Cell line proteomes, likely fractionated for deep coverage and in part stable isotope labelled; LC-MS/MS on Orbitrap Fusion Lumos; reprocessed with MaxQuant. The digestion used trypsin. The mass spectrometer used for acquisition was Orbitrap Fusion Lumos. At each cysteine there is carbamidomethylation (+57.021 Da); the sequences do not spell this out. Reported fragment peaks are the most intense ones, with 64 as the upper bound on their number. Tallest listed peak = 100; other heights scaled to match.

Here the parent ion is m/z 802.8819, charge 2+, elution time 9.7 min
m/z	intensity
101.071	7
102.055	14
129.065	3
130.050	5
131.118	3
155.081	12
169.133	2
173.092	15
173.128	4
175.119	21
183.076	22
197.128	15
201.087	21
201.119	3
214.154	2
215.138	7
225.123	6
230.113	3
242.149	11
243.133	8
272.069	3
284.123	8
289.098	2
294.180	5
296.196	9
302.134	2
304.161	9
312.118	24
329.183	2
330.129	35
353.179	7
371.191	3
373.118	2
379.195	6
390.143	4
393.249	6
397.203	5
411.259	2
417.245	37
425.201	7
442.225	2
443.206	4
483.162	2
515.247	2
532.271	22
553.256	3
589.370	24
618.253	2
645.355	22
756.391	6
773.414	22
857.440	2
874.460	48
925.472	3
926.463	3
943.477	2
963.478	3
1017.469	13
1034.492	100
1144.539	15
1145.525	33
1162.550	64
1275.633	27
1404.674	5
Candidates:
1. EAELQCTQLDLER: high
Mods: only the fixed ones
Calculated mass: 1603.7512 Da
Cleavages seen: 11 of 12
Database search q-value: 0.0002
Peak labels: y1 175.119, y2 304.161, y3 417.245, y4 532.271, y5 645.355, y6 773.414, y7 874.460, y8 1034.492, y9 1162.550, y10 1275.633, y11 1404.674, b2 201.087, b3 330.129, y4-NH3 515.247, y6-NH3 756.391, y7-NH3 857.440, y8-NH3 1017.469, y9-H2O 1144.539, y9-NH3 1145.525, b2-H2O 183.076, b3-H2O 312.118, b4-H2O 425.201, b5-H2O 553.256, a1 102.055, a2 173.092, a3 302.134, internal LQ-CO 214.154, internal EL-CO 215.138, internal EL-H2O 225.123, internal TQ 230.113, internal LQ 242.149, internal EL 243.133, internal QC 289.098, internal ELQ-H2O 353.179, internal ELQ 371.191, internal QCT 390.143, imm(Q) 101.071